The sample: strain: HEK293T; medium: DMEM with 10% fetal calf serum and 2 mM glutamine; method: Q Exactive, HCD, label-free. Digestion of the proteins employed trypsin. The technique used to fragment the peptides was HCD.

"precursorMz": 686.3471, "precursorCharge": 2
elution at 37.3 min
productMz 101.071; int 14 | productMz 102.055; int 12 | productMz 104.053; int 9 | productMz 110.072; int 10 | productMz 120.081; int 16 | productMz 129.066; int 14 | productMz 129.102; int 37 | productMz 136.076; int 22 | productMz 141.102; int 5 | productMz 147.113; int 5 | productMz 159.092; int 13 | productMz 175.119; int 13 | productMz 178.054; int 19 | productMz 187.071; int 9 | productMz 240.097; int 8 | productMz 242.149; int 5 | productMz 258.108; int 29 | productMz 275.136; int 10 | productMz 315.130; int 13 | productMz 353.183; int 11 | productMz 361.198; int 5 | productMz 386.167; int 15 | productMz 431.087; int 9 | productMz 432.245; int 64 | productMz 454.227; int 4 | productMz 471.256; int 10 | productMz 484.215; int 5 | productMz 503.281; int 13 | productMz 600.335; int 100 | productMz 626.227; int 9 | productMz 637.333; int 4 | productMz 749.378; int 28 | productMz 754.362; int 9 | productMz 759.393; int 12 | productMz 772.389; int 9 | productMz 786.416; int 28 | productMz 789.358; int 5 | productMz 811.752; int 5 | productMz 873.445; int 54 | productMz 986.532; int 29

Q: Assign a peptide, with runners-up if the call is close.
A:
1. AGEQLSWPAPSTK (0.99)

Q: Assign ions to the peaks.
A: y1 +K (147.11); y4 +PST (432.25); y5 +A (503.28); y6 +P (600.34); y7 +W (786.42); y8 +S (873.45); y9 +L (986.53); b2 +AG (129.07); b3 +E (258.11); b4 +Q (386.17); y1-H2O (129.10); b3-H2O (240.10); a2 (101.07); internal-GE (187.07); internal-QL (242.15); internal-GEQ (315.13); internal-PAPS (353.18); internal-PAPST (454.23); imm(E) (102.06); imm(W) (159.09)